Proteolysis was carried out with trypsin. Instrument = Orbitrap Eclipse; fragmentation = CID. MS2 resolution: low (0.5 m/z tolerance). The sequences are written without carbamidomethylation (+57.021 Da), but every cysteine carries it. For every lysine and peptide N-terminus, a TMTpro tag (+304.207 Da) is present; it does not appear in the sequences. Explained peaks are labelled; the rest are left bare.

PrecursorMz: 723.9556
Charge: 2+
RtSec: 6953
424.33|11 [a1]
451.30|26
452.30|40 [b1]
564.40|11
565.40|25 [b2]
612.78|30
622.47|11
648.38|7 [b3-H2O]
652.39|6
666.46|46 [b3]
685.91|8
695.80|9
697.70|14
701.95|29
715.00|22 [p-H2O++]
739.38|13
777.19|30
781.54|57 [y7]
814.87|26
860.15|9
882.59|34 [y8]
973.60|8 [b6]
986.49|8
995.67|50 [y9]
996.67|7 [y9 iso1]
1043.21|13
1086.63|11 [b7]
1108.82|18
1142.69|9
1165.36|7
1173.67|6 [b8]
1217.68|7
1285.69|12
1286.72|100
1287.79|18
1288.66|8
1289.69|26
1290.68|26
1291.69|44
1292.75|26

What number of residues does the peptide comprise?
The peptide is 10 residues long.

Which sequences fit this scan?
FLTPPLLSVR [99%]

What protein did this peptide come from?
AP-2 complex subunit alpha-1 (Ap2a1, P17426), residues 834 to 843.

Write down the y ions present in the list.
y7, y8 and y9.

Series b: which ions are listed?
b1, b2, b3, b6, b7 and b8.